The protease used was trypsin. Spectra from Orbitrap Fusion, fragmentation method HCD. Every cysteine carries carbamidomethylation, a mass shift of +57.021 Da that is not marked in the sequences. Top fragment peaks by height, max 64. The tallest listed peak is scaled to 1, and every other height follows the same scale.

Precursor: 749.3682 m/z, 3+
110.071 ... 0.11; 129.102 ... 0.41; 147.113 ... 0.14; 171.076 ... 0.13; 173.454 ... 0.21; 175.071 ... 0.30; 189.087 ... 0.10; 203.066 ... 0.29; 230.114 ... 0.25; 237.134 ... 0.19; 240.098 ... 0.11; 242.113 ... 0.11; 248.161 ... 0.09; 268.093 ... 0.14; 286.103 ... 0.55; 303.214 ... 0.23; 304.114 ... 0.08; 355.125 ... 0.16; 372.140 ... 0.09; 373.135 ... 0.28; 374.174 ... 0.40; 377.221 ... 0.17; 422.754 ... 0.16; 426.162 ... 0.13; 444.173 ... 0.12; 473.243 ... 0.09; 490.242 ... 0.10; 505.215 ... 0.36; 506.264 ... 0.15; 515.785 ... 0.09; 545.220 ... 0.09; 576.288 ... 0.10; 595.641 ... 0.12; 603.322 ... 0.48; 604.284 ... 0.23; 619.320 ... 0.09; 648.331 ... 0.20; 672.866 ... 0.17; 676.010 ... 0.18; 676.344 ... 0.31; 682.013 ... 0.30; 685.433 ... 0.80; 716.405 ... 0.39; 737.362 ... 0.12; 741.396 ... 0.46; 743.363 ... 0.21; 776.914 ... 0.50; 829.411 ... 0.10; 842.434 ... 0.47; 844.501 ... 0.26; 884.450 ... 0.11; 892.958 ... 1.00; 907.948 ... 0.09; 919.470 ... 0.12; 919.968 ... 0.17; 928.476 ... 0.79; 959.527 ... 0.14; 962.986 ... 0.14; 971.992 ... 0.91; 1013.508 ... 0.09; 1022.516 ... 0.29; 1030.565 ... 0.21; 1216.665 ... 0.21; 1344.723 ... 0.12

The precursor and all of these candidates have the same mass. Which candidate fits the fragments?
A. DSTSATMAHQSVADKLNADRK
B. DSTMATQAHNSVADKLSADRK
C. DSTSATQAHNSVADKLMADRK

A (DSTSATMAHQSVADKLNADRK). Looking at matched b and y ions, we get 21 for A, 6 for B and 9 for C.

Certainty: secure
Ion assignments: 110.071 -> imm(H), 129.102 -> y1-H2O, 147.113 -> y1, 171.076 -> internal-ST-H2O, 175.071 -> a2, 189.087 -> internal-ST, 203.066 -> b2, 286.103 -> b3-H2O, 303.214 -> y2, 304.114 -> b3, 373.135 -> b4-H2O, 422.754 -> y7++, 444.173 -> b5-H2O, 515.785 -> y9++, 545.220 -> b6-H2O, 603.322 -> y5, 648.331 -> y18+++, 672.866 -> y12++, 682.013 -> y19+++, 716.405 -> y6, 741.396 -> y13++, 743.363 -> precursor-H2O+++, 776.914 -> y14++, 842.434 -> y15++, 844.501 -> y7, 884.450 -> y16-NH3++, 892.958 -> y16++, 919.470 -> y17-H2O++, 919.968 -> y17-NH3++, 928.476 -> y17++, 959.527 -> y8, 962.986 -> y18-H2O++, 971.992 -> y18++, 1013.508 -> y19-H2O++, 1022.516 -> y19++, 1030.565 -> y9, 1216.665 -> y11, 1344.723 -> y12